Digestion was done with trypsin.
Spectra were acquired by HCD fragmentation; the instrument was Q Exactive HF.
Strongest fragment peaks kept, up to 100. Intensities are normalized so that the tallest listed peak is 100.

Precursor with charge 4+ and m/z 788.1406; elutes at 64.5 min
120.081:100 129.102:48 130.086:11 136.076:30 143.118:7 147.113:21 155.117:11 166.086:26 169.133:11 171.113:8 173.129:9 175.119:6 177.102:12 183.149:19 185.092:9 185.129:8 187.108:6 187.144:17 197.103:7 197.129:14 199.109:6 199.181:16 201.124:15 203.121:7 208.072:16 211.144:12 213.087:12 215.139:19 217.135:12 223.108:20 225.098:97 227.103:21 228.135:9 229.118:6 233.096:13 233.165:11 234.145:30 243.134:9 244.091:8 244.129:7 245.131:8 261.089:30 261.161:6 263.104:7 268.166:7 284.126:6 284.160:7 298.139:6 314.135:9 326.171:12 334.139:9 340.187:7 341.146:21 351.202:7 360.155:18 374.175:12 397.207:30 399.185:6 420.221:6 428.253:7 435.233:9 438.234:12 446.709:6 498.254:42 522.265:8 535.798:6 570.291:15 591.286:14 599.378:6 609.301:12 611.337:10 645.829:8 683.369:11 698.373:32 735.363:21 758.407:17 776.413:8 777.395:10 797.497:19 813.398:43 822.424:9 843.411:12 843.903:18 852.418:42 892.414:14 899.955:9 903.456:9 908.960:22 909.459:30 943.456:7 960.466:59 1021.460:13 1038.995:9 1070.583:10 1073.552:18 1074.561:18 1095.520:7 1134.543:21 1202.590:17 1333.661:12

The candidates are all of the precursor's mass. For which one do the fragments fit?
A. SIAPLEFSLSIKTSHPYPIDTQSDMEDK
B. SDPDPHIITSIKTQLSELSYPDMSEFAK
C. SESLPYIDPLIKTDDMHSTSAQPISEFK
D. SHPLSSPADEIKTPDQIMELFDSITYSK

SHPLSSPADEIKTPDQIMELFDSITYSK, labeled D. b and y ions that find a matching peak: 4 for A, 2 for B, 1 for C and 24 for D.

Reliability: almost certain
Explained peaks: 147.113 y1, 234.145 y2, 397.207 y3, 199.109 y3(2+), 498.254 y4, 611.337 y5, 698.373 y6, 813.398 y7, 960.466 y8, 1073.552 y9, 1202.590 y10, 943.456 y25(3+), 225.098 b2, 435.233 b4, 522.265 b5, 609.301 b6, 777.395 b8, 892.414 b9, 446.709 b9(2+), 1021.460 b10, 1134.543 b11, 852.418 b16(2+), 908.960 b17(2+), 1038.995 b19(2+), 129.102 y1-H2O, 130.086 y1-NH3, 591.286 b6-H2O, 843.411 b16-H2O(2+), 843.903 b16-NH3(2+), 899.955 b17-H2O(2+), 197.103 a2, 173.129 internal-LS-CO, 183.149 internal-PL-CO, 185.092 internal-SP, 187.144 internal-IT-CO, 197.129 internal-IT-H2O, 201.124 internal-LS, 211.144 internal-PL, 213.087 internal-PD, 215.139 internal-IT, 217.135 internal-IM-CO, 233.096 internal-ME-CO, 233.165 internal-LF-CO, 243.134 internal-EI, 244.091 internal-DQ, 245.131 internal-IM, 261.089 internal-ME, 261.161 internal-LF, 263.104 internal-FD, 284.126 internal-PAD, 314.135 internal-TPD, 341.146 internal-PDQ, 374.175 internal-IME, 120.081 immonium F, 136.076 immonium Y, 909.459 b17(2+) M+1, 1074.561 y9 M+1